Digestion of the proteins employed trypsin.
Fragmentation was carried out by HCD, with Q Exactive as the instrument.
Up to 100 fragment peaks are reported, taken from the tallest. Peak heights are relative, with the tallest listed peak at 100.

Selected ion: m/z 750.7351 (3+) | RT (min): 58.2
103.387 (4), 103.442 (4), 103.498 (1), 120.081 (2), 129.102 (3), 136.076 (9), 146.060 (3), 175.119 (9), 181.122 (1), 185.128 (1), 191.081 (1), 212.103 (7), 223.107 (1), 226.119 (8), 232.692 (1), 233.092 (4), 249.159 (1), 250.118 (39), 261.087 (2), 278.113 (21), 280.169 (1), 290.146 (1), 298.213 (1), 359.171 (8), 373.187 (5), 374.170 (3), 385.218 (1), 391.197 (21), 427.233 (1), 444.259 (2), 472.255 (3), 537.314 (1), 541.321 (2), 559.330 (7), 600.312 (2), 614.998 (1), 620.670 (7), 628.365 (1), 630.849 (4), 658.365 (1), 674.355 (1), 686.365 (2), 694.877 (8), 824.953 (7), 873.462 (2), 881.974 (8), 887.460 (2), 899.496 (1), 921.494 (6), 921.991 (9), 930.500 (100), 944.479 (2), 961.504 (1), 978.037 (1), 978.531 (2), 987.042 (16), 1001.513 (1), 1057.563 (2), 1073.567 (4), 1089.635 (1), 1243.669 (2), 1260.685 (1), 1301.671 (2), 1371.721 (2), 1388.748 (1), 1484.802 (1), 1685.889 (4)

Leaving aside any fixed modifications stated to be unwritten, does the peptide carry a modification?
None.

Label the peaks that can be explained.
175.119 y1 +R, 290.146 y2 +D, 559.330 y4 +LR, 280.169 y4++, 674.355 y5 +D, 961.504 y8 +SSI, 1260.685 y11 +SVL, 630.849 y11++, 1388.748 y12 +Q, 694.877 y12++, 824.953 y14++ +FI, 881.974 y15++ +N, 930.500 y16++ +P, 620.670 y16+++, 987.042 y17++ +L, 658.365 y17+++, 278.113 b2 +NY, 391.197 b3 +L, 541.321 y4-H2O, 385.218 y6-H2O++, 944.479 y8-NH3, 472.255 y8-H2O++, 1057.563 y9-NH3, 1243.669 y11-NH3, 1371.721 y12-NH3, 686.365 y12-NH3++, 1484.802 y13-NH3, 873.462 y15-NH3++, 921.494 y16-H2O++, 921.991 y16-NH3++, 978.037 y17-H2O++, 978.531 y17-NH3++, 261.087 b2-NH3, 373.187 b3-H2O, 374.170 b3-NH3, 250.118 a2, 212.103 int. PN, 359.171 int. PNF, 600.312 int. PNFIQ, 120.081 F immonium, 136.076 Y immonium

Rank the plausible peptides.
  NYLPNFIQSVLSSIDLRDR [very high]